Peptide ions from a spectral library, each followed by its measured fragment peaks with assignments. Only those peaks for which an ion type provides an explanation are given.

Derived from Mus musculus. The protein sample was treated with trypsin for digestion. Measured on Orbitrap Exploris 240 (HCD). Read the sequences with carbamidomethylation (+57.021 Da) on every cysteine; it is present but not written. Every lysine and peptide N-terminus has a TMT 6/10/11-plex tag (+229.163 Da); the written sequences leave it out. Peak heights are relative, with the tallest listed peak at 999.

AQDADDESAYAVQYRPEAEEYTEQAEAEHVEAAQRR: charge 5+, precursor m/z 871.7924
mz:136.074 | intensity:999 | ion:imm(Y)
mz:845.369 | intensity:871 | ion:b6
mz:1021.135 | intensity:790 | ion:y26+++ isotope
mz:730.343 | intensity:676 | ion:b5
mz:544.285 | intensity:607 | ion:b3
mz:615.321 | intensity:427 | ion:b4
mz:1132.476 | intensity:379 | ion:b9
mz:1075.155 | intensity:364 | ion:y27+++
mz:1020.801 | intensity:353 | ion:y26+++
mz:175.116 | intensity:351 | ion:y1
mz:997.122 | intensity:335 | ion:y25+++
mz:1043.430 | intensity:333 | ion:b8-H2O
mz:974.409 | intensity:274 | ion:b7
mz:483.758 | intensity:241 | ion:y8++
mz:1222.038 | intensity:214 | ion:y21++
mz:583.796 | intensity:212 | ion:y10++
mz:964.100 | intensity:210 | ion:y24+++
mz:1061.438 | intensity:210 | ion:b8
mz:747.861 | intensity:182 | ion:y13++
mz:862.905 | intensity:181 | ion:y15++
mz:429.260 | intensity:159 | ion:b2
mz:944.434 | intensity:151 | ion:y16++
mz:683.835 | intensity:146 | ion:y12++
mz:739.350 | intensity:140 | ion:y13-NH3++
mz:110.070 | intensity:133 | ion:imm(H)
mz:601.342 | intensity:132 | ion:y5
mz:1127.844 | intensity:129 | ion:y29+++
mz:1098.832 | intensity:125 | ion:y28+++
mz:235.104 | intensity:123 | ion:int(AY)
mz:921.414 | intensity:118 | ion:y23+++
mz:1114.466 | intensity:113 | ion:b9-H2O
mz:245.073 | intensity:109 | ion:int(DE)
mz:207.110 | intensity:104 | ion:int(AY-CO)
Chance of being right: 99%

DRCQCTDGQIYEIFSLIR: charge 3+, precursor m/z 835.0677
mz:675.778 | intensity:999 | ion:b9++
mz:583.240 | intensity:946 | ion:b7++
mz:1040.559 | intensity:831 | ion:y8
mz:175.116 | intensity:527 | ion:y1
mz:748.458 | intensity:495 | ion:y6
mz:877.497 | intensity:473 | ion:y7
mz:635.378 | intensity:400 | ion:y5
mz:878.370 | intensity:398 | ion:b12++
mz:136.074 | intensity:375 | ion:imm(Y)
mz:1338.718 | intensity:336 | ion:y11
mz:732.320 | intensity:316 | ion:b10++
mz:1153.640 | intensity:230 | ion:y9
mz:611.750 | intensity:228 | ion:b8++
mz:293.109 | intensity:226 | ion:int(YE)
mz:813.847 | intensity:195 | ion:b11++
mz:120.079 | intensity:191 | ion:imm(F)
mz:772.349 | intensity:186 | ion:b4-NH3
mz:1165.469 | intensity:185 | ion:b7
mz:488.311 | intensity:158 | ion:y4
mz:345.192 | intensity:141 | ion:b1
mz:1322.557 | intensity:134 | ion:a9
mz:1222.496 | intensity:132 | ion:b8
mz:1351.556 | intensity:127 | ion:b9 isotope
mz:829.391 | intensity:126 | ion:precursor-NH3+++
mz:644.291 | intensity:122 | ion:b3-NH3
mz:271.172 | intensity:114 | ion:y2-NH3
mz:1350.555 | intensity:114 | ion:b9
mz:406.191 | intensity:114 | ion:int(IYE)
mz:934.910 | intensity:108 | ion:b13++
mz:1148.450 | intensity:108 | ion:b7-NH3
mz:186.084 | intensity:105 | ion:int(GQ)
Chance of being right: 99%

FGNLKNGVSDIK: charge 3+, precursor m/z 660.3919
mz:230.166 | intensity:999 | ion:intact tag
mz:376.270 | intensity:619 | ion:y1
mz:489.353 | intensity:432 | ion:y2
mz:745.911 | intensity:343 | ion:b10++
mz:691.407 | intensity:223 | ion:y4
mz:548.295 | intensity:158 | ion:b3
mz:654.719 | intensity:154 | ion:precursor-NH3+++
mz:120.079 | intensity:132 | ion:imm(F)
mz:961.539 | intensity:117 | ion:y7
mz:847.495 | intensity:102 | ion:y6
mz:595.349 | intensity:101 | ion:b7++
mz:801.970 | intensity:99 | ion:y11++
mz:566.839 | intensity:88 | ion:b6++
mz:509.820 | intensity:86 | ion:b5++
Chance of being right: 99%